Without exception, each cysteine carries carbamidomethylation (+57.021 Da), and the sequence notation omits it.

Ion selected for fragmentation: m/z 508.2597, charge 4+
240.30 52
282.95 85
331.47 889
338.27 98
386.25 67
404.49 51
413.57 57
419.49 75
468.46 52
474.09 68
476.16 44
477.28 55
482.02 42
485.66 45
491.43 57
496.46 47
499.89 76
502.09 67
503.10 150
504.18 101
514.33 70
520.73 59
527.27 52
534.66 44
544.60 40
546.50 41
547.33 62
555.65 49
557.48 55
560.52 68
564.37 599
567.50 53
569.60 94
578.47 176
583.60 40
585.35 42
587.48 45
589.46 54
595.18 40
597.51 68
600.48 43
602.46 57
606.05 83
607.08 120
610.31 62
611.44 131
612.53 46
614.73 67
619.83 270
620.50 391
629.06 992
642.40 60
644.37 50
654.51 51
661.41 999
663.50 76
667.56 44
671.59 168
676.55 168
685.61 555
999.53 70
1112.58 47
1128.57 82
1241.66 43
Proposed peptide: KEKKPGEQDDTIPPEYR
Probability correct: 99%
Mods: none; Molecular formula: C88H140N24O31; Calculated mass: 2029.0116 Da; Precursor error: -1.0 ppm; Share of listed intensity explained: 62%; Cleavages seen: 8 of 16; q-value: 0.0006; Protein: Calpastatin (CAST, A0A6J0TK89); Residues: 447-463; Protein's organism: Pogona vitticeps; Neutral mass: 2029.010 Da; Stretches of unproven order: K1-K3, G6-D10, P14-E15, Y16-R17
Peak assignments:
338.27 → y2
564.37 → y4
282.95 → y4++
661.41 → y5
331.47 → y5++
386.25 → b3
514.33 → b4
611.44 → b5
578.47 → b10++
629.06 → b11++
685.61 → b12++
547.33 → y4-NH3
644.37 → y5-NH3
569.60 → b10-H2O++
619.83 → b11-H2O++
676.55 → b12-H2O++
612.53 → b5 iso1

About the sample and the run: Taxon: Pogona vitticeps. Peptides were generated by digestion with trypsin. MS instrument: Orbitrap Fusion Lumos. Expect fragment mass errors of up to 0.5 m/z.